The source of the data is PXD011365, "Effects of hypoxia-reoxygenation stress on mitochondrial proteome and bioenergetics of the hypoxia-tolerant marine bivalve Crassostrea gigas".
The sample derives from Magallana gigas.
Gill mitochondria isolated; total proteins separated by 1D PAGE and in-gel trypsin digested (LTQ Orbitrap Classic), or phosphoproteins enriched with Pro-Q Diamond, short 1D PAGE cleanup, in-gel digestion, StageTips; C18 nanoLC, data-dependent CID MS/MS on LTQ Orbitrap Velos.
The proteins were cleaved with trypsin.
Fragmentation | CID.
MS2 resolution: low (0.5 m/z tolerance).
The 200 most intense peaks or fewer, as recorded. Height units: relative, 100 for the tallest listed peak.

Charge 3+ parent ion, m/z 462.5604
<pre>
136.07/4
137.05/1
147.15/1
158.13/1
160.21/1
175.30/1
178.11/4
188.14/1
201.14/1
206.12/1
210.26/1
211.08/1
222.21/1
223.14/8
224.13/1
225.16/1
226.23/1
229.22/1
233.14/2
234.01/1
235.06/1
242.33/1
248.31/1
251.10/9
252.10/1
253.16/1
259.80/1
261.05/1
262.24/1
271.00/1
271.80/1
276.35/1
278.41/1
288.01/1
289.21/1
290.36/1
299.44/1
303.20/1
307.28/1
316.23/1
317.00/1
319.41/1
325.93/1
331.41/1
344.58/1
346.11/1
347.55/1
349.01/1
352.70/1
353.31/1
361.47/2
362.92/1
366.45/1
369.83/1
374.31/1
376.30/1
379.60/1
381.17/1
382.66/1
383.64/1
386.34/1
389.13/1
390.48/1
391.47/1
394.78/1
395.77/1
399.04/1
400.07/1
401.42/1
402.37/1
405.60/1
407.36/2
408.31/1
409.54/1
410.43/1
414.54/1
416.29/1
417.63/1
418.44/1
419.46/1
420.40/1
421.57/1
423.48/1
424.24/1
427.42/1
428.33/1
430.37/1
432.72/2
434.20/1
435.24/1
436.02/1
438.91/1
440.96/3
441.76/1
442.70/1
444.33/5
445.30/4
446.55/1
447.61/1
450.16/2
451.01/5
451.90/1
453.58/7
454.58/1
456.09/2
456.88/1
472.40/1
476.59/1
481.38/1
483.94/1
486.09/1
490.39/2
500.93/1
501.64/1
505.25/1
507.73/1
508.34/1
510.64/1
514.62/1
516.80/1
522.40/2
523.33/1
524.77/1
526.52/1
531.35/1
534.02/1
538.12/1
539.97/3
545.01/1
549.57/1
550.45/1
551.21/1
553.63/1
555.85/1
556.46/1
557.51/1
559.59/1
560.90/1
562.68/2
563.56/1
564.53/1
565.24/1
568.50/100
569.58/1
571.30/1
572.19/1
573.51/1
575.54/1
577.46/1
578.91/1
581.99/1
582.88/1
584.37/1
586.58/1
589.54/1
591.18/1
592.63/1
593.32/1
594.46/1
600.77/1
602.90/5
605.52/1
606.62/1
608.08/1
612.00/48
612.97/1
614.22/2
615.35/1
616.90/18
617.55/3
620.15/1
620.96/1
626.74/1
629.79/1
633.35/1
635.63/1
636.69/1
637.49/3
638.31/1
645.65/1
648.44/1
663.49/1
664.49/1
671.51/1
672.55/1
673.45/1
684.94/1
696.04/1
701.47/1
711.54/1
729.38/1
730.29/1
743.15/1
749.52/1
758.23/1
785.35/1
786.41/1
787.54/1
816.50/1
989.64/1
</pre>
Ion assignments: 223.14 -> a2; 251.10 -> b2; 432.72 -> b8²⁺; 539.97 -> y9²⁺; 568.50 -> y10²⁺; 602.90 -> y11-H2O²⁺; 612.00 -> y11²⁺; 637.49 -> y5; 638.31 -> y5 13C
Suggested sequence: YSGGREVDDFLK - near certain
Modified residues: none | Theoretical neutral mass: 1384.6623 Da | Precursor mass error: -2.1 ppm | Intensity explained: 54% | Backbone bonds with an ion: 5 of 11 | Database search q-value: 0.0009 | Precursor neutral mass: 1384.659 Da